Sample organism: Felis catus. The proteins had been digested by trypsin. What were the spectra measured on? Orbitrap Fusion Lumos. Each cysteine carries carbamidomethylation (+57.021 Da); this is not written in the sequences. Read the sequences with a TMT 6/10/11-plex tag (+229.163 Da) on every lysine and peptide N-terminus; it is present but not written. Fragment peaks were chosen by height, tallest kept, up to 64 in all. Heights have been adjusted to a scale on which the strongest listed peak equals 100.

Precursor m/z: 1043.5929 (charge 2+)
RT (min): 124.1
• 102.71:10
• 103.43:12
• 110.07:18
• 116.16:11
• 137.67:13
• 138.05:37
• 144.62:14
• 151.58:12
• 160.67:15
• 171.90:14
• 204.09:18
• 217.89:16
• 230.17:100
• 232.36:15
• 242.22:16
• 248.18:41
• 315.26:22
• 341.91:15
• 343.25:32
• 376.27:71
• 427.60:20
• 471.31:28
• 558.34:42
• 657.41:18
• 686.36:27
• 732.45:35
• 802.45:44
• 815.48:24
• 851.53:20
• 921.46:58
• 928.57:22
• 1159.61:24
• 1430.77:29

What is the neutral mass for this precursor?
2085.171 Da; that is (m/z − 1.00728) times 2.

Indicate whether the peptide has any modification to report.
No, nothing to report.

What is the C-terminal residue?
K, that is, lysine.

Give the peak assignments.
y(1) +K 376.27
y(4) +ENI 732.45
b(1) +L 343.25
b(3) +GA 471.31
b(4) +S 558.34
b(5) +V 657.41
b(7) +TG 815.48
b(8) +I 928.57
a(1) 315.26
tag ion 230.17

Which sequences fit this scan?
LGASVTGIDPVDENIK
Posterior probability: 0.99

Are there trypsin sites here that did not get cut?
None.

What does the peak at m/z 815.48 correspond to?
mz=815.48; ion=b(7); description=the first 7 residues (LGASVTG), charge 1+

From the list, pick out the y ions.
y1 and y4.

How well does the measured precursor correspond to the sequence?
Error in ppm: -0.5 (calculated m/z 1043.5934).